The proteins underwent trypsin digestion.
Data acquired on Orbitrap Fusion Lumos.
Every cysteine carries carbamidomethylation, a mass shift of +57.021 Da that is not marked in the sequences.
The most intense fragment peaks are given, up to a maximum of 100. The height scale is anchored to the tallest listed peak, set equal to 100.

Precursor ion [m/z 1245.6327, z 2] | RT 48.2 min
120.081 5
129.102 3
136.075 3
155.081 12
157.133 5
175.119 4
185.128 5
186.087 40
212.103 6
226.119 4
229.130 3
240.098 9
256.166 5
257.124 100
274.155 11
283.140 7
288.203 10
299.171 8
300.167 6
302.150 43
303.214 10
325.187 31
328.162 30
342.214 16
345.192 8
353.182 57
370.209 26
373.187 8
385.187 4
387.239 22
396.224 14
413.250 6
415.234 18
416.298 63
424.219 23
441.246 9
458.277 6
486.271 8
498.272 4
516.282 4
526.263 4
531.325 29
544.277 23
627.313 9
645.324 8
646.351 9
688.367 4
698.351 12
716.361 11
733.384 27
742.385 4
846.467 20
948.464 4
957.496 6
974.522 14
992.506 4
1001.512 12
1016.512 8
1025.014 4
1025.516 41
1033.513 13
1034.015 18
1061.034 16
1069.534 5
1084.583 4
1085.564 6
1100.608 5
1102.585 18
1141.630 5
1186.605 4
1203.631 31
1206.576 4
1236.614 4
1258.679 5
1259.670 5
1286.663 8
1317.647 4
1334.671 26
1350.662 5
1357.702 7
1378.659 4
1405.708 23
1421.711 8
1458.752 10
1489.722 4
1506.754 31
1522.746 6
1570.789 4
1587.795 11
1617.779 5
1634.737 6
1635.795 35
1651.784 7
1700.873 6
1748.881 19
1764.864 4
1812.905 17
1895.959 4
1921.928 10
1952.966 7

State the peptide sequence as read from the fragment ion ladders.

Since the precursor at m/z 1245.6327 has charge 2+, its neutral mass is 2489.251 Da.

In the y series, reading runs from the C-terminus and begins at water plus a proton (19.018):
y2 303.214: +284.196 = perhaps K + R (order unknown)
y3 416.298: +113.084 = L/I
y4 531.325: +115.027 = D
y5 646.351: +115.026 = D
y6 733.384: +87.033 = S
y7 846.467: +113.083 = L/I
y8 974.522: +128.055 = Q
y9 1102.585: +128.063 = Q
y10 1203.631: +101.046 = T
y11 1334.671: +131.040 = M
y12 1405.708: +71.037 = A
y13 1506.754: +101.046 = T
y14 1635.795: +129.041 = E
y15 1748.881: +113.086 = L/I
y16 1895.959: +147.078 = F
y17 1952.966: +57.007 = G
Taking the last y ion from MH+ leaves 537.29 = a gap, left open

b series (read from the N-terminus; start 1.007, a proton):
b2 186.087: +185.080 = perhaps A + N, or G + Q (order unknown)
b3 257.124: +71.037 = A
b4 370.209: +113.085 = L/I
b5 441.246: +71.037 = A
b ion 742.385: +301.139 = a gap, left open
b ion 1085.564: +343.179 = a gap, left open

b 441.246 plus y 1952.966 differs from the neutral mass plus two protons by 97.05 = P

Reading, N- to C-terminus: (185.080 Da)ALAPGFLETAMTQQLSDDL(284.196 Da) (unresolved stretches are given as masses). Read L as L or I.

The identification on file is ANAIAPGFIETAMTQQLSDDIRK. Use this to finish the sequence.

- AN: calculated 185.080, observed 185.080
- RK: calculated 284.196, observed 284.196
Calculated mass 2489.258 Da; observed 2489.251 Da.

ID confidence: 0.99
Peak annotations: 257.124 b3, 416.298 y3, 353.182 b4-NH3, 302.150 int. PGF, 1025.516 y18^2, 186.087 b2, 1635.795 y14, 1203.631 y10, 1506.754 y13, 531.325 y4, 733.384 y6, 370.209 b4, 1334.671 y11, 544.277 int. PGFIE, 1405.708 y12, 424.219 b5-NH3, 846.467 y7, 1748.881 y15, 415.234 int. PGFI, 1102.585 y9, 342.214 a4, 1061.034 y19^2, 974.522 y8, 155.081 int. PG, 716.361 y6-NH3, 303.214 y2, 441.246 b5, 240.098 b3-NH3, 646.351 y5, 373.187 int. APGF, 645.324 int. PGFIET, 299.171 int. NAI, 1016.512 y18-H2O^2, 1952.966 y17, 1085.564 b11, 957.496 y8-NH3, 413.250 a5, 185.128 int. AI, 256.166 int. AIA, 157.133 int. AI-CO, 1617.779 y14-H2O, 120.081 imm(F), 1084.583 y9-H2O, 1489.722 y13-NH3, 742.385 b8, 226.119 int. APG, 1317.647 y11-NH3, 1186.605 y10-NH3, 1895.959 y16, 129.102 y1-H2O, 229.130 a3